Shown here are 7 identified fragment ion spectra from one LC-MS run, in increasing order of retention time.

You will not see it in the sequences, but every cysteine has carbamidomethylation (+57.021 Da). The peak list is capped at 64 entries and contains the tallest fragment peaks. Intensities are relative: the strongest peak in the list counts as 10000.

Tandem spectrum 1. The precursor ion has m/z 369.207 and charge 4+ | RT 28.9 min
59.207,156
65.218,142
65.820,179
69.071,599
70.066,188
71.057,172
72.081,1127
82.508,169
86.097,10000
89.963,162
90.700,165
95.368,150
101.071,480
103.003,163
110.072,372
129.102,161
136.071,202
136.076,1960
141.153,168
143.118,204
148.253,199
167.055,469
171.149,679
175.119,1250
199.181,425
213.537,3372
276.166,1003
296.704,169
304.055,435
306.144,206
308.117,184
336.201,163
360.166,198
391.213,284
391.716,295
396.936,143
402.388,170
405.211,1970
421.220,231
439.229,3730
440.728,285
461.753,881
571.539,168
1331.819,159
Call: VVHHHAQLIYTR
Confidence: very high
Identified fragments:
59.207,156 [?]
65.218,142 [?]
65.820,179 [?]
69.071,599 [?]
70.066,188 [?]
71.057,172 [?]
72.081,1127 [imm V]
82.508,169 [?]
86.097,10000 [imm L/I]
89.963,162 [?]
90.700,165 [?]
95.368,150 [?]
101.071,480 [imm Q]
103.003,163 [?]
110.072,372 [imm H]
129.102,161 [?]
136.071,202 [?]
136.076,1960 [imm Y]
141.153,168 [?]
143.118,204 [?]
148.253,199 [?]
167.055,469 [?]
171.149,679 [a2]
175.119,1250 [y1]
199.181,425 [?]
213.537,3372 [?]
276.166,1003 [y2]
296.704,169 [?]
304.055,435 [?]
306.144,206 [?]
308.117,184 [?]
336.201,163 [b3]
360.166,198 [?]
391.213,284 [?]
391.716,295 [?]
396.936,143 [?]
402.388,170 [?]
405.211,1970 [b7++]
421.220,231 [y3-H2O]
439.229,3730 [y3]
440.728,285 [?]
461.753,881 [b8++]
571.539,168 [?]
1331.819,159 [?]

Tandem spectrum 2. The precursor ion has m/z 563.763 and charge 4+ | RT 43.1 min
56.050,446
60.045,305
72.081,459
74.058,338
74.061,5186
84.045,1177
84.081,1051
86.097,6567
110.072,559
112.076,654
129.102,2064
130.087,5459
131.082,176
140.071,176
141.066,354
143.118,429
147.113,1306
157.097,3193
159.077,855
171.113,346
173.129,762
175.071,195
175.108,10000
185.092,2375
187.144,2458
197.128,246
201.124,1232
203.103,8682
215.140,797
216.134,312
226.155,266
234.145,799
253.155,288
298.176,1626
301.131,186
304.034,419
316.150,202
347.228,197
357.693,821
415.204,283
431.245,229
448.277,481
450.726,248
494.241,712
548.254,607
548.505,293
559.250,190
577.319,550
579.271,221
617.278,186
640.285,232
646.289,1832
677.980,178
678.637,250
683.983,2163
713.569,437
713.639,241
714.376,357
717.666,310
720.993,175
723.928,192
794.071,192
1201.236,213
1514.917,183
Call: TTLSDNQDKFDSADHETLSK
Confidence: very high
Identified fragments:
56.050,446 [?]
60.045,305 [imm S]
72.081,459 [?]
74.058,338 [?]
74.061,5186 [y1++]
84.045,1177 [imm E-H2O]
84.081,1051 [imm K-NH3]
86.097,6567 [imm L/I]
110.072,559 [imm H]
112.076,654 [?]
129.102,2064 [y1-H2O]
130.087,5459 [y1-NH3]
131.082,176 [int. SA-CO]
140.071,176 [?]
141.066,354 [int. SA-H2O]
143.118,429 [?]
147.113,1306 [y1]
157.097,3193 [?]
159.077,855 [int. SA]
171.113,346 [?]
173.129,762 [int. LS-CO]
175.071,195 [?]
175.108,10000 [a2]
185.092,2375 [b2-H2O]
187.144,2458 [int. TL-CO]
197.128,246 [int. TL-H2O]
201.124,1232 [int. LS]
203.103,8682 [b2]
215.140,797 [int. TL]
216.134,312 [y2-H2O]
226.155,266 [?]
234.145,799 [y2]
253.155,288 [?]
298.176,1626 [b3-H2O]
301.131,186 [?]
304.034,419 [?]
316.150,202 [int. LSD]
347.228,197 [y3]
357.693,821 [y6++]
415.204,283 [y7++]
431.245,229 [?]
448.277,481 [y4]
450.726,248 [y8++]
494.241,712 [y9++]
548.254,607 [?]
548.505,293 [?]
559.250,190 [b15+++]
577.319,550 [y5]
579.271,221 [?]
617.278,186 [y16+++]
640.285,232 [?]
646.289,1832 [y17+++]
677.980,178 [?]
678.637,250 [?]
683.983,2163 [y18+++]
713.569,437 [?]
713.639,241 [?]
714.376,357 [y6]
717.666,310 [y19+++]
720.993,175 [?]
723.928,192 [?]
794.071,192 [?]
1201.236,213 [?]
1514.917,183 [?]

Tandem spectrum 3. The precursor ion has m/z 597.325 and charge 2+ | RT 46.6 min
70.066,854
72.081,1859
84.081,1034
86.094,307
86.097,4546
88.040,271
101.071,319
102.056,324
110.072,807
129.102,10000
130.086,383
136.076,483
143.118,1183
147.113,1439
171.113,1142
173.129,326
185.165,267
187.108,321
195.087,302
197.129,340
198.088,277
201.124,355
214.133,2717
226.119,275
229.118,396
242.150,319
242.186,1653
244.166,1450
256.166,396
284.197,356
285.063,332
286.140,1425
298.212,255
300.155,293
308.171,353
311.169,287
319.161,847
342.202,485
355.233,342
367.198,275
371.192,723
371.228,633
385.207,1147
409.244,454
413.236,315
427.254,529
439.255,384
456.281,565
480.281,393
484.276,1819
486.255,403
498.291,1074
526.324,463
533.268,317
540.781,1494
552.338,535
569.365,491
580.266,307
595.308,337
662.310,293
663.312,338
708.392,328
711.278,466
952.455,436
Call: IKEDLYLGDK
Confidence: very high
Identified fragments:
70.066,854 [?]
72.081,1859 [?]
84.081,1034 [imm K-NH3]
86.094,307 [?]
86.097,4546 [imm L/I]
88.040,271 [imm D]
101.071,319 [?]
102.056,324 [imm E]
110.072,807 [?]
129.102,10000 [y1-H2O]
130.086,383 [y1-NH3]
136.076,483 [imm Y]
143.118,1183 [?]
147.113,1439 [y1]
171.113,1142 [?]
173.129,326 [?]
185.165,267 [?]
187.108,321 [?]
195.087,302 [?]
197.129,340 [?]
198.088,277 [?]
201.124,355 [?]
214.133,2717 [?]
226.119,275 [?]
229.118,396 [?]
242.150,319 [?]
242.186,1653 [b2]
244.166,1450 [?]
256.166,396 [?]
284.197,356 [?]
285.063,332 [?]
286.140,1425 [?]
298.212,255 [?]
300.155,293 [?]
308.171,353 [?]
311.169,287 [?]
319.161,847 [y3]
342.202,485 [?]
355.233,342 [?]
367.198,275 [?]
371.192,723 [?]
371.228,633 [b3]
385.207,1147 [?]
409.244,454 [?]
413.236,315 [?]
427.254,529 [?]
439.255,384 [?]
456.281,565 [?]
480.281,393 [?]
484.276,1819 [?]
486.255,403 [b4]
498.291,1074 [?]
526.324,463 [?]
533.268,317 [?]
540.781,1494 [y9++]
552.338,535 [?]
569.365,491 [?]
580.266,307 [?]
595.308,337 [y5]
662.310,293 [?]
663.312,338 [?]
708.392,328 [y6]
711.278,466 [?]
952.455,436 [y8]
Probable co-eluting peptide: GIDVVACEM(+15.99)GK, 2+, precursor 597.78. Ions: b2 171.11, b3 286.14, b4 385.21, b5 484.28, y6 711.28

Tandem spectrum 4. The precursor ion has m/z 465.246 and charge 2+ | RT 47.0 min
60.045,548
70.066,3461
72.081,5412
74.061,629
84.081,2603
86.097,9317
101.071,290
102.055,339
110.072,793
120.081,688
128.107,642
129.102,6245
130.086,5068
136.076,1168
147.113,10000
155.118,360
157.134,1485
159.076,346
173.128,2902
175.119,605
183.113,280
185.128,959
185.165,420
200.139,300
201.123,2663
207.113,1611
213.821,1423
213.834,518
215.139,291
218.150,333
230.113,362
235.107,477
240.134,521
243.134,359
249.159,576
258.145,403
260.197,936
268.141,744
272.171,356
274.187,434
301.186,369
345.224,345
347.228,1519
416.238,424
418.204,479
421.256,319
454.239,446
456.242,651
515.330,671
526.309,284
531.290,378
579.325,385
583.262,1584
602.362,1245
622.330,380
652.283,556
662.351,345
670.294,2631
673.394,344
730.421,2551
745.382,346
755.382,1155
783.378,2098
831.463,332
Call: (-17.03)-QRWESIK
Confidence: high
Identified fragments:
60.045,548 [imm S]
70.066,3461 [?]
72.081,5412 [?]
74.061,629 [?]
84.081,2603 [imm K-NH3]
86.097,9317 [imm L/I]
101.071,290 [imm Q]
102.055,339 [imm E]
110.072,793 [?]
120.081,688 [?]
128.107,642 [?]
129.102,6245 [y1-H2O]
130.086,5068 [y1-NH3]
136.076,1168 [?]
147.113,10000 [y1]
155.118,360 [?]
157.134,1485 [?]
159.076,346 [?]
173.128,2902 [int. SI-CO]
175.119,605 [?]
183.113,280 [int. SI-H2O]
185.128,959 [?]
185.165,420 [?]
200.139,300 [?]
201.123,2663 [int. SI]
207.113,1611 [?]
213.821,1423 [?]
213.834,518 [?]
215.139,291 [?]
218.150,333 [?]
230.113,362 [?]
235.107,477 [?]
240.134,521 [?]
243.134,359 [?]
249.159,576 [?]
258.145,403 [?]
260.197,936 [y2]
268.141,744 [b2]
272.171,356 [?]
274.187,434 [?]
301.186,369 [?]
345.224,345 [?]
347.228,1519 [y3]
416.238,424 [?]
418.204,479 [?]
421.256,319 [?]
454.239,446 [?]
456.242,651 [precursor-H2O++]
515.330,671 [?]
526.309,284 [?]
531.290,378 [?]
579.325,385 [?]
583.262,1584 [b4]
602.362,1245 [?]
622.330,380 [?]
652.283,556 [b5-H2O]
662.351,345 [y5]
670.294,2631 [b5]
673.394,344 [?]
730.421,2551 [?]
745.382,346 [?]
755.382,1155 [a6]
783.378,2098 [b6]
831.463,332 [?]

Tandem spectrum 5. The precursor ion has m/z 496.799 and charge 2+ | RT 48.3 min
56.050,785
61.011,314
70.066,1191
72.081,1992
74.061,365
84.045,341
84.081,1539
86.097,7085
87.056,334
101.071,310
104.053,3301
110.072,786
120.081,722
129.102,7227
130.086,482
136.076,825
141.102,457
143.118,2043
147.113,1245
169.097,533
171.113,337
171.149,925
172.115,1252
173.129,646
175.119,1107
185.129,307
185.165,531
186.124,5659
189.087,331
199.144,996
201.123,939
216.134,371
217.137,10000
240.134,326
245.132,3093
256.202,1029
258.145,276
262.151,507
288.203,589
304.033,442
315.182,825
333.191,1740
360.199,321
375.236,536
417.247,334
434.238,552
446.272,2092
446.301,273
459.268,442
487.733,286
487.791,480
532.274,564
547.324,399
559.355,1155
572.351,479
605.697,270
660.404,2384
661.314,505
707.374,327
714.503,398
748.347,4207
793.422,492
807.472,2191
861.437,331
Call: GKFTIALSR
Confidence: very high
Identified fragments:
56.050,785 [?]
61.011,314 [?]
70.066,1191 [?]
72.081,1992 [?]
74.061,365 [imm T]
84.045,341 [?]
84.081,1539 [imm K-NH3]
86.097,7085 [imm L/I]
87.056,334 [?]
101.071,310 [?]
104.053,3301 [?]
110.072,786 [?]
120.081,722 [imm F]
129.102,7227 [?]
130.086,482 [?]
136.076,825 [?]
141.102,457 [?]
143.118,2043 [?]
147.113,1245 [?]
169.097,533 [b2-NH3]
171.113,337 [?]
171.149,925 [?]
172.115,1252 [?]
173.129,646 [?]
175.119,1107 [y1]
185.129,307 [?]
185.165,531 [?]
186.124,5659 [b2]
189.087,331 [?]
199.144,996 [?]
201.123,939 [?]
216.134,371 [?]
217.137,10000 [?]
240.134,326 [?]
245.132,3093 [?]
256.202,1029 [?]
258.145,276 [?]
262.151,507 [y2]
288.203,589 [?]
304.033,442 [?]
315.182,825 [b3-H2O]
333.191,1740 [b3]
360.199,321 [?]
375.236,536 [y3]
417.247,334 [?]
434.238,552 [b4]
446.272,2092 [y4]
446.301,273 [?]
459.268,442 [?]
487.733,286 [?]
487.791,480 [precursor-H2O++]
532.274,564 [?]
547.324,399 [b5]
559.355,1155 [y5]
572.351,479 [?]
605.697,270 [?]
660.404,2384 [y6]
661.314,505 [?]
707.374,327 [?]
714.503,398 [?]
748.347,4207 [?]
793.422,492 [?]
807.472,2191 [y7]
861.437,331 [?]
Probable co-eluting peptide: MLSEDELR, 2+, precursor 496.74. Ions: b2 245.13, y2 288.20, y3 417.25, y4 532.27, y5 661.31, y6 748.35, y7 861.44

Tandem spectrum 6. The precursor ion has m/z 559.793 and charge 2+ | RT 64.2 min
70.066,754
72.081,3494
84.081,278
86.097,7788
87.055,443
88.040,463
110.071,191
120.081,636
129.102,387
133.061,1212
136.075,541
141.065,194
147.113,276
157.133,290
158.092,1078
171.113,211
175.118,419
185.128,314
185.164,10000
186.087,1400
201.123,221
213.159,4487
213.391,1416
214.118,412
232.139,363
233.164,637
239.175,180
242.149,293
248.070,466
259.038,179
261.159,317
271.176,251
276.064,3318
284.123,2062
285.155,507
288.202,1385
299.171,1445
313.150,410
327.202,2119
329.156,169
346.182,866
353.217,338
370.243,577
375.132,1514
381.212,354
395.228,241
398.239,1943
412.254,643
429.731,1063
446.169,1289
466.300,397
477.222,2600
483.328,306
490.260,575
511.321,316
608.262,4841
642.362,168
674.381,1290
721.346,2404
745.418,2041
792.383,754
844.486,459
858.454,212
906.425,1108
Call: LVNALMMNGR
Confidence: very high
Identified fragments:
70.066,754 [?]
72.081,3494 [imm V]
84.081,278 [?]
86.097,7788 [imm L/I]
87.055,443 [imm N]
88.040,463 [?]
110.071,191 [?]
120.081,636 [?]
129.102,387 [?]
133.061,1212 [?]
136.075,541 [?]
141.065,194 [?]
147.113,276 [?]
157.133,290 [int. AL-CO]
158.092,1078 [y1-NH3]
171.113,211 [?]
175.118,419 [y1]
185.128,314 [int. AL]
185.164,10000 [a2]
186.087,1400 [int. NA]
201.123,221 [?]
213.159,4487 [b2]
213.391,1416 [?]
214.118,412 [int. VN]
232.139,363 [y2]
233.164,637 [?]
239.175,180 [?]
242.149,293 [?]
248.070,466 [?]
259.038,179 [?]
261.159,317 [?]
271.176,251 [?]
276.064,3318 [?]
284.123,2062 [?]
285.155,507 [int. VNA]
288.202,1385 [?]
299.171,1445 [int. NAL]
313.150,410 [?]
327.202,2119 [b3]
329.156,169 [y3-NH3]
346.182,866 [y3]
353.217,338 [?]
370.243,577 [a4]
375.132,1514 [?]
381.212,354 [b4-NH3]
395.228,241 [?]
398.239,1943 [b4]
412.254,643 [?]
429.731,1063 [?]
446.169,1289 [?]
466.300,397 [?]
477.222,2600 [y4]
483.328,306 [a5]
490.260,575 [?]
511.321,316 [b5]
608.262,4841 [y5]
642.362,168 [b6]
674.381,1290 [?]
721.346,2404 [y6]
745.418,2041 [?]
792.383,754 [y7]
844.486,459 [?]
858.454,212 [?]
906.425,1108 [y8]
Probable co-eluting peptide: DCVAIASDLR, 2+, precursor 560.28. Ions: b2 276.06, y2 288.20, b3 375.13, b4 446.17, y4 490.26, y6 674.38, y7 745.42, y8 844.49

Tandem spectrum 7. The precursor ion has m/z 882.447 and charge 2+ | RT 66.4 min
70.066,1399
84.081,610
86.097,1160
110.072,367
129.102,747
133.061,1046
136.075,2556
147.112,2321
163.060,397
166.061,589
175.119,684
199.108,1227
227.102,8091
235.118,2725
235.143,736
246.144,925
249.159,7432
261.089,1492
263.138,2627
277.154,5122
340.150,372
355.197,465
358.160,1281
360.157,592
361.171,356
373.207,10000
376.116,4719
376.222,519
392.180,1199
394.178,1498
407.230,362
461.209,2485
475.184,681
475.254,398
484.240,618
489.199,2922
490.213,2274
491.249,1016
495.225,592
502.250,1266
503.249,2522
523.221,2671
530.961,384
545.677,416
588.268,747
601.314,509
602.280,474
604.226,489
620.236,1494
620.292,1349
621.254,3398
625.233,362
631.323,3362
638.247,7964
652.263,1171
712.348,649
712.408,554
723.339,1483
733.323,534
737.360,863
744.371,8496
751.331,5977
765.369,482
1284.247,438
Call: YLPEPHPESLVEPEK
Confidence: very high
Identified fragments:
70.066,1399 [imm P]
84.081,610 [imm K-NH3]
86.097,1160 [imm L/I]
110.072,367 [imm H]
129.102,747 [y1-H2O]
133.061,1046 [?]
136.075,2556 [imm Y]
147.112,2321 [y1]
163.060,397 [?]
166.061,589 [?]
175.119,684 [?]
199.108,1227 [?]
227.102,8091 [?]
235.118,2725 [?]
235.143,736 [?]
246.144,925 [?]
249.159,7432 [a2]
261.089,1492 [?]
263.138,2627 [?]
277.154,5122 [b2]
340.150,372 [?]
355.197,465 [y3-H2O]
358.160,1281 [?]
360.157,592 [?]
361.171,356 [?]
373.207,10000 [y3]
376.116,4719 [?]
376.222,519 [?]
392.180,1199 [?]
394.178,1498 [?]
407.230,362 [?]
461.209,2485 [?]
475.184,681 [?]
475.254,398 [a4]
484.240,618 [y4-H2O]
489.199,2922 [?]
490.213,2274 [?]
491.249,1016 [?]
495.225,592 [?]
502.250,1266 [y4]
503.249,2522 [b4]
523.221,2671 [?]
530.961,384 [?]
545.677,416 [?]
588.268,747 [?]
601.314,509 [y5]
602.280,474 [?]
604.226,489 [?]
620.236,1494 [?]
620.292,1349 [?]
621.254,3398 [?]
625.233,362 [?]
631.323,3362 [y11++]
638.247,7964 [?]
652.263,1171 [?]
712.348,649 [?]
712.408,554 [?]
723.339,1483 [?]
733.323,534 [?]
737.360,863 [b6]
744.371,8496 [y13++]
751.331,5977 [?]
765.369,482 [?]
1284.247,438 [?]

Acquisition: The sample comes from Cryptococcus neoformans VNI. Recorded for this sample: strain: clinical isolate 2807 (VNI); material: cytoplasmic protein extract of yeast cells; medium: minimal medium. Digest: trypsin. The measurements were made on Q Exactive HF.